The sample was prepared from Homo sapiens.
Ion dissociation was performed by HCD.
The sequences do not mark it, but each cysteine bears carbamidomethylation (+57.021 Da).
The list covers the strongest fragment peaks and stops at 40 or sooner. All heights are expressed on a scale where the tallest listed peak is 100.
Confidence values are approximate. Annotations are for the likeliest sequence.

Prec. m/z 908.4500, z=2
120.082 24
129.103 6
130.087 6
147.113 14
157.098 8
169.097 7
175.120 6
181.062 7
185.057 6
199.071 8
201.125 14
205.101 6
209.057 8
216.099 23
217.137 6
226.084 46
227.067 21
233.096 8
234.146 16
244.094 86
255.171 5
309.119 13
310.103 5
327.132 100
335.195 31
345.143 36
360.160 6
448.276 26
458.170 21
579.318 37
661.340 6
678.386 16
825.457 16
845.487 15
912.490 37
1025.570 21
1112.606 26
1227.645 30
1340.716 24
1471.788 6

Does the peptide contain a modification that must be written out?
No.

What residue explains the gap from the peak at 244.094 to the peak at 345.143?
Peak-to-peak difference 101.049; matches threonine (T), residue mass 101.048.

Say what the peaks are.
y1 = 147.113 | y2 = 234.146 | y3 = 335.195 | y4 = 448.276 | y5 = 579.318 | y6 = 678.386 | y7 = 825.457 | y8 = 912.490 | y9 = 1025.570 | y10 = 1112.606 | y11 = 1227.645 | y12 = 1340.716 | b2 = 244.094 | b3 = 345.143 | y1-H2O = 129.103 | y1-NH3 = 130.087 | b2-H2O = 226.084 | b2-NH3 = 227.067 | b3-H2O = 327.132 | b4-H2O = 458.170 | a2 = 216.099 | SL internal = 201.125 | TM-CO internal = 205.101 | TM internal = 233.096 | MLD internal = 360.160 | imm F = 120.082

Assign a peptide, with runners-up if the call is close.
NETMLDSLSFVMLTSK (confidence 99%)

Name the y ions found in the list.
y1, y2, y3, y4, y5, y6, y7, y8, y9, y10, y11 and y12.